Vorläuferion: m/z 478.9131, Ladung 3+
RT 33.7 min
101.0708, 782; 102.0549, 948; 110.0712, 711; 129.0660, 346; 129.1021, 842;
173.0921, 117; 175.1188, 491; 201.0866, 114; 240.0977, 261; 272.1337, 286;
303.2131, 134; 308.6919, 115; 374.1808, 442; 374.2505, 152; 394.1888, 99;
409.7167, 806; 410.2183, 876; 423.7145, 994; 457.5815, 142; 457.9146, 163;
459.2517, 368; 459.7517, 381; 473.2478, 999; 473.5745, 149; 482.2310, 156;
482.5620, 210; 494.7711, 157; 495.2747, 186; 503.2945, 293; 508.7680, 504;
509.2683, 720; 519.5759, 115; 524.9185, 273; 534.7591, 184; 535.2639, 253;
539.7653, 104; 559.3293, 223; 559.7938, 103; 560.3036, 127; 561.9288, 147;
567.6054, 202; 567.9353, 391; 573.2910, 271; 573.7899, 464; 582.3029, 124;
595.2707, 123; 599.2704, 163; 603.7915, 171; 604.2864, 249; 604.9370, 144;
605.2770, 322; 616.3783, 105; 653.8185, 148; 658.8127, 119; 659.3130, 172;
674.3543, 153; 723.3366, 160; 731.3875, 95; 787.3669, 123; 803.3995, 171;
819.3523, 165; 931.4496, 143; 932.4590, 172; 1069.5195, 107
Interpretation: KVEAEM[Oxidation]DLEAKR (confidence 0.90)
Modifications: oxidation on M6
Elemental formula: C59H103N17O22S
Calculated monoisotopic mass: 1433.7184 Da
Mass error: -0.7 ppm
Matched intensity: 17%
Residues whose order the peaks leave open: A4-D7
Explained peaks: 102.0549 immonium E, 175.1188 y1, 303.2131 y2, 308.6919 y5²⁺, 374.2505 y3, 457.5815 precursor-CH4SO³⁺, 457.9146 precursor-CH4SO³⁺ 13C, 503.2945 y4, 539.7653 y9²⁺, 604.2864 y10²⁺, 616.3783 y5, 653.8185 y11²⁺, 819.3523 b7

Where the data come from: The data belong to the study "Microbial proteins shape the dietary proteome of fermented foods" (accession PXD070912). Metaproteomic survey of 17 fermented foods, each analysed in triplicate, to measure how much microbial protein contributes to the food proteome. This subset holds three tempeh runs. Sample conditions: material: tempeh; extract: SDS lysate, S-Trap tryptic peptides. Enzymatic digestion was performed using trypsin. Instrument used: Orbitrap Exploris 480. Fragmentation used: HCD.